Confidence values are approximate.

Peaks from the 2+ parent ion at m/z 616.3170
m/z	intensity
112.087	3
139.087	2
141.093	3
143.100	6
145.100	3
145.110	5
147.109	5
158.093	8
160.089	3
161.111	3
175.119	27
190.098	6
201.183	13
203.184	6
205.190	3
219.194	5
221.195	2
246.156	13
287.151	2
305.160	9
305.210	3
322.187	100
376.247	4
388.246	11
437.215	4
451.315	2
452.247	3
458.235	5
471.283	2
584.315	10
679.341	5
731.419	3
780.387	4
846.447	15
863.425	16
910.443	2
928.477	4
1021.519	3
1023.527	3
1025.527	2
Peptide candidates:
#1 [iTRAQ8plex]-M[Oxidation]TIEDFR | 0.99
Mods: an iTRAQ 8-plex tag on the N-terminus and oxidation on M1 | Elemental formula: C46[13C]7H86N13[15N]O17S | Calculated monoisotopic mass: 1230.6221 Da | Bond coverage: 5 of 6 | Taxon: Microcystis aeruginosa
Fragment annotation:
  112.087 imm. R-NH3
  158.093 y(1)-NH3
  175.119 y(1)
  305.160 y(2)-NH3
  305.210 tag ion
  322.187 y(2)
  437.215 y(3)
  452.247 b(1)
  584.315 prec-CH4SO^2
  679.341 y(5)
  731.419 b(4)-CH4SO
  780.387 y(6)
  846.447 b(5)-CH4SO
  910.443 b(5)

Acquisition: The sample was obtained from Microcystis aeruginosa. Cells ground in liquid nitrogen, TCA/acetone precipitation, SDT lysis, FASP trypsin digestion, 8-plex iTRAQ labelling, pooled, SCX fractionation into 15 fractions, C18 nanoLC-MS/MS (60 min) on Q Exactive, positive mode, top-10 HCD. Experimental condition: strain: FACHB-905; material: cells; medium: BG-11 with varied phosphorus; time: 7 days; mixed conditions: phosphorus 5.4 mg/L (2 replicates), 0.054 mg/L (3 replicates), 0 mg/L (3 replicates); fraction: SCX fraction 5. Cleavage enzyme: trypsin. Peptides were fragmented with HCD and the spectra were recorded on Q Exactive HF.